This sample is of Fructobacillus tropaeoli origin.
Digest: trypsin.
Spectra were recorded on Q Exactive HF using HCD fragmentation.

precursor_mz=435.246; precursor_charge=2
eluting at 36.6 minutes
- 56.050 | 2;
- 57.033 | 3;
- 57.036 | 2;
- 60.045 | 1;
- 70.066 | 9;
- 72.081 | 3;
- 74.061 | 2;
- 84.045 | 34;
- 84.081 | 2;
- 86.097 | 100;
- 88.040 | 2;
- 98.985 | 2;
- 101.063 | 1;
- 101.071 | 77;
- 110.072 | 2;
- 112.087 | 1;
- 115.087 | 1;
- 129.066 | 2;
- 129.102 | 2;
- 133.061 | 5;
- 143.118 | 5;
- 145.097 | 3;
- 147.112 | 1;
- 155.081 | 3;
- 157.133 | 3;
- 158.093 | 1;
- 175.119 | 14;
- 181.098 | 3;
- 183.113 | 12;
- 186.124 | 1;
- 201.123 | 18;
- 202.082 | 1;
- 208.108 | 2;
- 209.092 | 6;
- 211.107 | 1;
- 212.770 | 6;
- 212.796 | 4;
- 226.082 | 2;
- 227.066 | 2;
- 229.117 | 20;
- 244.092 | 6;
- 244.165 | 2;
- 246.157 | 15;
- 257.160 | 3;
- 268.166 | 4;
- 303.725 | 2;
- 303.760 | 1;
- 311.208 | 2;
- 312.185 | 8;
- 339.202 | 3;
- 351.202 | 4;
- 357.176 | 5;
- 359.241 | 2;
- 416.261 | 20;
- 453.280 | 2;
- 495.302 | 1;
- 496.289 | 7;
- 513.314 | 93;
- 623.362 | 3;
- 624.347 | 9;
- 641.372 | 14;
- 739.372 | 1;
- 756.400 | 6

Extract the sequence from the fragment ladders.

With m/z 435.246 and charge 2+, the precursor has a neutral mass of 868.477 Da.

y series, C-terminal residue first, counted from water plus a proton (19.018):
y1 175.119: +156.101 = R
y2 246.157: +71.038 = A
y3 359.241: +113.084 = L/I
y4 416.261: +57.020 = G
y5 513.314: +97.053 = P
y6 641.372: +128.058 = Q
y7 756.400: +115.028 = D
Spacing between the final y ion and MH+: 113.08 = L/I

b series, read from the N-terminus, starting from a proton (1.007):
b2 229.117: +228.110 = a gap, perhaps D + L/I, or E + V, or M + P
b3 357.176: +128.059 = Q

The matched peptide reads LDQPGLAR and has a calculated mass of 868.477 Da. The ladders do not distinguish L from I.

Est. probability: 0.99
Ions assigned:
  175.119 y1+
  246.157 y2+
  359.241 y3+
  416.261 y4+
  513.314 y5+
  257.160 y5++
  641.372 y6+
  756.400 y7+
  229.117 b2+
  357.176 b3+
  158.093 y1-NH3+
  496.289 y5-NH3+
  739.372 y7-NH3+
  211.107 b2-H2O+
  201.123 a2+
  155.081 PG internal
  244.092 DQ internal
  268.166 PGL internal
  339.202 PGLA internal
  70.066 imm P
  84.045 imm Q-NH3
  86.097 imm L/I
  88.040 imm D
  101.071 imm Q
  112.087 imm R-NH3